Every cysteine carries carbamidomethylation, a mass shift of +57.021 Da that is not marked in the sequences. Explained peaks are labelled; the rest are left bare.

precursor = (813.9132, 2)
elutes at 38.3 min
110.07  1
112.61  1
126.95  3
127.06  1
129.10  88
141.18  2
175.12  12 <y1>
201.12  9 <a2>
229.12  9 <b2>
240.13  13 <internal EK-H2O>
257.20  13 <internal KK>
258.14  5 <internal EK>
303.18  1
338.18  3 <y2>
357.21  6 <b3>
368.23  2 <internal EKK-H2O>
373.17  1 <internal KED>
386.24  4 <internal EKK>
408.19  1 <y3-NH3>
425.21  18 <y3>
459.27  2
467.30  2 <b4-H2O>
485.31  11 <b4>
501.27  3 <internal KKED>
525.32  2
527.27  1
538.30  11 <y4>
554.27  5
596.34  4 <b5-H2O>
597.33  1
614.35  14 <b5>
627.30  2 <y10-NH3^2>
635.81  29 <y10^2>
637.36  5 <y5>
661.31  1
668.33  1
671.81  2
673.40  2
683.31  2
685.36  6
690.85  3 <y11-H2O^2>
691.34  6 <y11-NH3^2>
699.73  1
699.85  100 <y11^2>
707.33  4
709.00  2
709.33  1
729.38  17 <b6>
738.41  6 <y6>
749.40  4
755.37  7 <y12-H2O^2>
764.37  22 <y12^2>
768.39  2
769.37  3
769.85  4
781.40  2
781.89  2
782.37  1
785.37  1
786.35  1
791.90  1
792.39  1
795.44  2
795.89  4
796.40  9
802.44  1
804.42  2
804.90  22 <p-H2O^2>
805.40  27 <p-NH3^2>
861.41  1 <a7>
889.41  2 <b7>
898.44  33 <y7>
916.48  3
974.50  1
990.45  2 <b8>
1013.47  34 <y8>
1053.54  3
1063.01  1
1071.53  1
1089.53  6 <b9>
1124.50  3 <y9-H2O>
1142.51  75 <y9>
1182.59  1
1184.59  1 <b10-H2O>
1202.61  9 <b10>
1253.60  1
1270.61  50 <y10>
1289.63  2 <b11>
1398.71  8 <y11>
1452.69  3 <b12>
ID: VEKKEDCTVISYR (very high)
Mods: only the fixed ones
Calculated mass: 1625.8083 Da
Precursor error: +2.2 ppm
Explained intensity: 77%
Bonds covered: 12 of 12
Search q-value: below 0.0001
Neutral mass: 1625.812 Da
Order taken from the database: none

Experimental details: Peptides were generated by digestion with trypsin. The instrument in this experiment was Orbitrap Exploris 480; ions were fragmented by HCD.